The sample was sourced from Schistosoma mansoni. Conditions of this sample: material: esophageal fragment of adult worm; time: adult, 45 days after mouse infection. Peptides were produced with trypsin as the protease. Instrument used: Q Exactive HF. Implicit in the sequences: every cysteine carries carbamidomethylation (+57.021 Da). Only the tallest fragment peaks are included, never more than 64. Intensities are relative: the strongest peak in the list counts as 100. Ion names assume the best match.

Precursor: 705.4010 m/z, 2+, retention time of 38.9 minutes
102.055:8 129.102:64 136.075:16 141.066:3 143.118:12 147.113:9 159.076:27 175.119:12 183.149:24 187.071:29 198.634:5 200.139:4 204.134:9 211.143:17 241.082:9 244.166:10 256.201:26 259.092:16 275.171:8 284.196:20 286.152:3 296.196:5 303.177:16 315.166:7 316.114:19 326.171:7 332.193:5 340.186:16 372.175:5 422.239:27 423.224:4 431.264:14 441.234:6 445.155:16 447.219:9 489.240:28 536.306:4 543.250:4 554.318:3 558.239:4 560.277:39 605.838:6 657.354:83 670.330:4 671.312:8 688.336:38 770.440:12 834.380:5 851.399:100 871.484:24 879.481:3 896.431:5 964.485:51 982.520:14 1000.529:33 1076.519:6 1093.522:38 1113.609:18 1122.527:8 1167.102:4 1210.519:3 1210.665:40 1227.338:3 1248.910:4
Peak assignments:
- imm(E), 102.055
- y1-H2O, 129.102
- y1, 147.113
- b2, 200.139
- y2, 204.134
- y3-NH3, 315.166
- int. PID, 326.171
- y3, 332.193
- int. PLE, 340.186
- int. PLET, 441.234
- y4, 447.219
- int. PLETL, 554.318
- y11^2, 605.838
- y6, 657.354
- y7, 770.440
- y8, 871.484
- y9-H2O, 982.520
- y9, 1000.529
- y10, 1113.609
- y11, 1210.665
Best match: AKPLETLPIDQGK
Reliability: 0.99
Error: -3.6 ppm
Share of listed intensity explained: 35%
Bond coverage: 10 of 12
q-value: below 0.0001
Source protein: Sulfide:quinone oxidoreductase, mitochondrial (A0A3Q0KGN3)
Protein's organism: Schistosoma mansoni
Measured neutral mass: 1408.787 Da
Residues the ladder does not order: A1-K2, P8-I9
Probable second peptide in the scan: DAEELYQAGEQR, 2+, precursor 704.82. Ions: y1 175.119, b2 187.071, y2 303.177, b3 316.114, b4 445.155, y4 489.240, b5 558.239, y5 560.277, y6 688.336, y7 851.399, y8 964.485, y9 1093.522